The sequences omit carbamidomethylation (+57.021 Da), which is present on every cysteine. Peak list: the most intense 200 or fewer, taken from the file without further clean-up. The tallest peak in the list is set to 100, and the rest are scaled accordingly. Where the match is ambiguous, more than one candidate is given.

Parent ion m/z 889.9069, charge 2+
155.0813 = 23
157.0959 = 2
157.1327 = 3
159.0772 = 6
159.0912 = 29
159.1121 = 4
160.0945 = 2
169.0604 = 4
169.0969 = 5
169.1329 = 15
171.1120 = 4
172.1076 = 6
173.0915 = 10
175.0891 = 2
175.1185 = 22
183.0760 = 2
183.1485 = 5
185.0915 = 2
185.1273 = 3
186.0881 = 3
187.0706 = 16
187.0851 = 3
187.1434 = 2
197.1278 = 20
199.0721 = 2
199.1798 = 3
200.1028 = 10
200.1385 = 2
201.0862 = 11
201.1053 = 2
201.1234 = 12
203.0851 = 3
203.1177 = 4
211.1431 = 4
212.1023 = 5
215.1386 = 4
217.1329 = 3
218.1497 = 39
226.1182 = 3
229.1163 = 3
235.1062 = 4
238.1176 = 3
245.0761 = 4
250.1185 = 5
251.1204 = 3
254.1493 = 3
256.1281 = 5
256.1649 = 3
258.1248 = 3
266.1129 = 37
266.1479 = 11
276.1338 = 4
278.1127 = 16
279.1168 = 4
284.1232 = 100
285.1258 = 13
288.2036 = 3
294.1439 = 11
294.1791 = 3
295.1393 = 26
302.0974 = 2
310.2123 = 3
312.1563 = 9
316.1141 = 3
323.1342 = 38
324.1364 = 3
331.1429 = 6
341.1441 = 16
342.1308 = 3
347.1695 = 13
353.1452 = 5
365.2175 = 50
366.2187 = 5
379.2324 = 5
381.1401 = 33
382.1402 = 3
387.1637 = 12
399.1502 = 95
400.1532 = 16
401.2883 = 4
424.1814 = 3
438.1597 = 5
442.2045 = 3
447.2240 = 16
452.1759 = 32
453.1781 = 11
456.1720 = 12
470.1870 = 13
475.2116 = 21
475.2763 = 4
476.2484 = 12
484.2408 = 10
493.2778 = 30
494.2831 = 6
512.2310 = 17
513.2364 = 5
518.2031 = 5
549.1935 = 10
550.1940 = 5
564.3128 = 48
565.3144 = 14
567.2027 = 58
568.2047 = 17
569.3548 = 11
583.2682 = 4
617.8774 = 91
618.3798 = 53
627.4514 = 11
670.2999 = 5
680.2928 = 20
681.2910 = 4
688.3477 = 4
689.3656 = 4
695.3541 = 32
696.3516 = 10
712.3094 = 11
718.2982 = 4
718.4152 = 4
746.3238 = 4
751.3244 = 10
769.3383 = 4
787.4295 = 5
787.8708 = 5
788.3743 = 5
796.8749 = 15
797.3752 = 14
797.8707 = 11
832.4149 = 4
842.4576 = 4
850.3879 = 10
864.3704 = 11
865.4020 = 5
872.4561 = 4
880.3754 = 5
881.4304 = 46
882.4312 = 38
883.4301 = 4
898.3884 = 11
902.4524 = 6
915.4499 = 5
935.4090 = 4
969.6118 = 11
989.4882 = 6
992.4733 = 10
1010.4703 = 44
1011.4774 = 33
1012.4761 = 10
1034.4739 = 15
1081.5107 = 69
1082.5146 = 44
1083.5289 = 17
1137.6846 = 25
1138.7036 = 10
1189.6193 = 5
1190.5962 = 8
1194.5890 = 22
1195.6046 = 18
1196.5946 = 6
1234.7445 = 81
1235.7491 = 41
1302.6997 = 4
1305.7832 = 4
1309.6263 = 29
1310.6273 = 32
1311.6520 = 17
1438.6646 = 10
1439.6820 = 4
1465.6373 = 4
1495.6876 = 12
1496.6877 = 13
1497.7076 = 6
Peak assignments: y2 = 218.1497, y3 = 365.2175, y4 = 493.2778, y5 = 564.3128, y6 = 695.3541, y7 = 881.4304, y8 = 1010.4703, y9 = 1081.5107, y10 = 1194.5890, y11 = 1309.6263, y12 = 1438.6646, y13 = 1495.6876, y14^2 = 796.8749, b2 = 187.0706, b3 = 284.1232, b4 = 341.1441, b5 = 470.1870, b8 = 769.3383, y2-18 = 200.1385, y2-17 = 201.1234, y4-17 = 476.2484, y8-18 = 992.4733, y14-18^2 = 787.8708, b2-18 = 169.0604, b3-18 = 266.1129, b4-18 = 323.1342, b5-18 = 452.1759, b6-18 = 567.2027, b7-18 = 680.2928, b8-18 = 751.3244, b9-18 = 880.3754, a2 = 159.0772, a3 = 256.1281, int(GP) = 155.0813, int(LA-28) = 157.1327, int(AQ-28) = 172.1076, int(AE-28) = 173.0915, int(MA-28) = 175.0891, int(AE-18) = 183.0760, int(LA) = 185.1273, int(AQ) = 200.1028, int(AE) = 201.0862, int(MA) = 203.0851, int(GPG) = 212.1023, int(DL) = 229.1163, int(ED) = 245.0761, int(QF) = 276.1338, int(GED) = 302.0974, int(MAQ) = 331.1429, int(AQF) = 347.1695, int(AEW) = 387.1637, int(PGED) = 399.1502, int(PGEDL) = 512.2310, int(AEWM) = 518.2031, int(PGEDLA) = 583.2682, Imm-W = 159.0912, Imm-W 13C = 160.0945, int(AQ) 13C = 201.1053, b3 13C = 285.1258, b4-18 13C = 324.1364, y3 13C = 366.2187, int(PGED) 13C = 400.1532, b5-18 13C = 453.1781, y4 13C = 494.2831, int(PGEDL) 13C = 513.2364, y5 13C = 565.3144, b6-18 13C = 568.2047, b7-18 13C = 681.2910, y6 13C = 696.3516, y14-18^2 13C = 788.3743, y14^2 13C = 797.3752, y14^2 13C2 = 797.8707, y7 13C = 882.4312, y7 13C2 = 883.4301, y8 13C = 1011.4774, y8 13C2 = 1012.4761, y9 13C = 1082.5146, y11 13C = 1310.6273, y13 13C = 1496.6877
Best match: EGPGEDLAEWMAQFAK
Estimated probability: 99%
Formula: C79H115N19O26S | Monoisotopic mass: 1777.7981 Da | Precursor mass error: +0.6 ppm | Intensity explained: 61% | Bonds covered: 13 of 15 | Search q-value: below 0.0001 | Protein match: Uncharacterized protein (SPO1037, Q5LUL7) | Species: Ruegeria pomeroyi | Measured neutral mass: 1777.799 Da | Residues whose order the peaks leave open: E1-G2, A15-K16

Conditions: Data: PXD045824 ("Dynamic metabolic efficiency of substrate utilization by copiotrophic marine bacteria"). Species in the dataset: Alteromonas macleodii and Ruegeria pomeroyi DSS-3. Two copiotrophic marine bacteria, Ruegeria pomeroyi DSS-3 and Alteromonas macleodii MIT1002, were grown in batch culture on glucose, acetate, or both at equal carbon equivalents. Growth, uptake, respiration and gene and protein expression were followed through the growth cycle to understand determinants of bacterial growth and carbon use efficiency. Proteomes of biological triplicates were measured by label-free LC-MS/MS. Recorded for this sample: strain: DSS-3; material: cells; medium: acetate. Peptides were generated by digestion with trypsin. The data come from Orbitrap Fusion.